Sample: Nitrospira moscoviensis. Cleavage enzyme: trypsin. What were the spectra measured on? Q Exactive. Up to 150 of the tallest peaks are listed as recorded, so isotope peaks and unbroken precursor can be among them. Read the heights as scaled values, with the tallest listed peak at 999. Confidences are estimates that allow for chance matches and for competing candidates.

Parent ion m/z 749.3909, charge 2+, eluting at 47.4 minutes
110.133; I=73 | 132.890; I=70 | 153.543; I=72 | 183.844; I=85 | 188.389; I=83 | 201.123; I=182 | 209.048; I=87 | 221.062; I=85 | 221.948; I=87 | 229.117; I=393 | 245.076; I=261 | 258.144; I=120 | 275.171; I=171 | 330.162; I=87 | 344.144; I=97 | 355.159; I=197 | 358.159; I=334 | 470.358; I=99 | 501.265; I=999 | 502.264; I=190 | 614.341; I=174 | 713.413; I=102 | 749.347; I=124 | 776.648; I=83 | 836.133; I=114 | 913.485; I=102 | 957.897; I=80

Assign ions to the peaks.
501.265: y4
229.117: b2
358.159: b3
245.076: internal DE
355.159: internal PEQ
502.264: y4 isotope
201.123: a2
614.341: y5
275.171: y2
258.144: y2-NH3
913.485: y8
713.413: y6
344.144: internal DEV
330.162: a3

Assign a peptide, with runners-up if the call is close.
IDEVQAEVLPEQK (0.99)

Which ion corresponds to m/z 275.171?
The peak at m/z 275.171 belongs to y2, i.e. the last 2 residues (QK), charge 1+.